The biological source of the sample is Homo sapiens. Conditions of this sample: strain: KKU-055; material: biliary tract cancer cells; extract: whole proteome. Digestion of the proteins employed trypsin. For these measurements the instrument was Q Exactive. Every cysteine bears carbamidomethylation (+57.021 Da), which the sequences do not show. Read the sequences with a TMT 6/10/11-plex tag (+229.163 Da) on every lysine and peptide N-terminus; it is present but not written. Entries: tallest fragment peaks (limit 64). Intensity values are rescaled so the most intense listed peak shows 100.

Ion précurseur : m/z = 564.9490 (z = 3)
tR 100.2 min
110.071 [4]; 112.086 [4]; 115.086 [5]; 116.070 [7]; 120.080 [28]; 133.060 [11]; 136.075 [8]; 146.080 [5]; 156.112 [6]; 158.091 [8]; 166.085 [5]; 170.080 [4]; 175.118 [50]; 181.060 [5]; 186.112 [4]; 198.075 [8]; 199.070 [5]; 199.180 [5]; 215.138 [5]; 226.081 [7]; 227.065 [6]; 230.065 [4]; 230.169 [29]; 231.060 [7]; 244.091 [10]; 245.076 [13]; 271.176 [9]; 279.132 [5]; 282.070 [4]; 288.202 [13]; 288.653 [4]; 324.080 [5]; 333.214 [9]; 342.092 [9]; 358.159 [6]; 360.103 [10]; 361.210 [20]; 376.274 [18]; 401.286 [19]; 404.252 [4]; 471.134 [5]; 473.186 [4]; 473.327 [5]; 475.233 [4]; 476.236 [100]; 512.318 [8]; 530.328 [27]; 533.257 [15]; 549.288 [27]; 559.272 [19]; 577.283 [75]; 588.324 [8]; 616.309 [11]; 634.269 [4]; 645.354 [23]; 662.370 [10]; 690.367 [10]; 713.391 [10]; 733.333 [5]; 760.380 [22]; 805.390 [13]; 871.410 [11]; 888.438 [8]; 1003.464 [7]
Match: MDTIDQDDELIR
Reliability: almost certain, 99%
Modified residues: only the fixed ones; Molecular formula: C67[13C]4H118N17[15N]O27S; Monoisotopic mass: 1691.8239 Da; Share of listed intensity explained: 72%; Cleavages seen: 11 of 11; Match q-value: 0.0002; From protein: Ubiquitin carboxyl-terminal hydrolase 9X (USP9X, Q93008); Protein's organism: Homo sapiens; Neutral mass: 1691.825 Da
Matched peaks:
112.09 imm(R-NH3)
158.09 y1-NH3
175.12 y1
215.14 internal TI
227.07 internal DE-H2O
230.17 whole tag
231.06 internal DD
244.09 internal DQ
245.08 internal DE
271.18 y2-NH3
288.20 y2
333.21 a1
342.09 internal DDE-H2O
358.16 internal DEL
360.10 internal DDE
361.21 b1
401.29 y3
473.19 internal DDEL
476.24 b2
512.32 y4-H2O
530.33 y4
549.29 a3
559.27 parent-NH3^3
577.28 b3
645.35 y5
662.37 a4
690.37 b4
760.38 y6
805.39 b5
871.41 y7-NH3
888.44 y7
1003.46 y8